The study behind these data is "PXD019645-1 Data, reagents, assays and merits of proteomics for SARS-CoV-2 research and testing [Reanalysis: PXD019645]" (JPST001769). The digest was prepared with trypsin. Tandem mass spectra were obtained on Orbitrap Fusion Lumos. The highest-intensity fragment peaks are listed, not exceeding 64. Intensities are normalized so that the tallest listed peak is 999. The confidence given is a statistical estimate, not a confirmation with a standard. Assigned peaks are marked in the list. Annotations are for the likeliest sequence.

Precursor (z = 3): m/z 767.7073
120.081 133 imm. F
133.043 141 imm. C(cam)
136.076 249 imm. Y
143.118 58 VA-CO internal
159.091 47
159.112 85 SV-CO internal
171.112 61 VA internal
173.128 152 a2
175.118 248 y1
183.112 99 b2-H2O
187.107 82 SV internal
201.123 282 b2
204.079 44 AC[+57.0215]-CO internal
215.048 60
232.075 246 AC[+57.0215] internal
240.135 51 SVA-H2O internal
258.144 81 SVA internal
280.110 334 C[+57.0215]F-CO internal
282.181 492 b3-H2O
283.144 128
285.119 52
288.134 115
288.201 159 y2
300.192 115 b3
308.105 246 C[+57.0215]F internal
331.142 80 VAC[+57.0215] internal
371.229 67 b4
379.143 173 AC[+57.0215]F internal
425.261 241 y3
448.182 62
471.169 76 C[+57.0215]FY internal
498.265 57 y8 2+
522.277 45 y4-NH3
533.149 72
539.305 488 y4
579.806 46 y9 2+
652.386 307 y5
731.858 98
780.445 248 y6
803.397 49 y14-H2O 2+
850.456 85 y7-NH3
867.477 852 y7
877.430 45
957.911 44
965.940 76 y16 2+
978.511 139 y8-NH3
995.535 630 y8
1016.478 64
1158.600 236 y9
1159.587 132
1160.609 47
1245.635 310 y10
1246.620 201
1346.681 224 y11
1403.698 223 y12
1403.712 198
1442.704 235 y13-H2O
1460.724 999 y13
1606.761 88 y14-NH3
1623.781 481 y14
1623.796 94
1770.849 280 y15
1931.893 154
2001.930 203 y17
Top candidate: LSVAC[+57.0215]FYGGTSYQSQINHIR
P(correct): 99%
Mods: carbamidomethylation on C5
Elemental formula: C101H153N29O31S
Calculated mass: 2300.1008 Da
Cleavages seen: 18 of 19
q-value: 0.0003
Observed mass: 2300.100 Da